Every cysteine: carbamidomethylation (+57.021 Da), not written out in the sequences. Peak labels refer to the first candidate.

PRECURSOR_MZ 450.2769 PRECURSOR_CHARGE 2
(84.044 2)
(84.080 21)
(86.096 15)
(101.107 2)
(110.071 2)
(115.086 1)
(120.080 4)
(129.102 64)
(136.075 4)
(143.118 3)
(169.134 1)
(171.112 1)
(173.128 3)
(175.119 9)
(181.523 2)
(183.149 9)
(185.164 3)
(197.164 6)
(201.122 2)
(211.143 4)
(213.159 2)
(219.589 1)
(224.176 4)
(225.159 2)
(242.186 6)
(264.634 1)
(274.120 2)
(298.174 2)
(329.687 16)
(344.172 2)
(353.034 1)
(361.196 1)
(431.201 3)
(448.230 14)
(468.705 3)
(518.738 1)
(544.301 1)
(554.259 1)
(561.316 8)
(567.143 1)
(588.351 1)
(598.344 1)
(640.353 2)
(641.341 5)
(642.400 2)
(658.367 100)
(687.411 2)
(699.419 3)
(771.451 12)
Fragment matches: y(1)+ at 175.119, y(2)+ at 361.196, y(3)+ at 448.230, y(4)+ at 561.316, y(5)+ at 658.367, y(5)++ at 329.687, y(6)+ at 771.451, b(2)+ at 242.186, y(2)-NH3+ at 344.172, y(3)-NH3+ at 431.201, y(5)-H2O+ at 640.353, y(5)-NH3+ at 641.341, b(2)-H2O+ at 224.176, b(2)-NH3+ at 225.159, a(1)+ at 101.107, int IS-CO at 173.128, int LP-CO at 183.149, int IS at 201.122, int LP at 211.143, int SW at 274.120, int PIS at 298.174, immonium K-NH3 at 84.080, immonium L/I at 86.096
Call: KLPISWR [50%] / KLPLSWR [50%]

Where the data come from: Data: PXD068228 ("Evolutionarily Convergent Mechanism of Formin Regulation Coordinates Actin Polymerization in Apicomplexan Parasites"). In terms of species, the sample is from Toxoplasma gondii ME49. Sample conditions: strain: ME49; extract: in-gel tryptic digest. Proteins were digested with trypsin. Instrument for these spectra: Orbitrap Eclipse.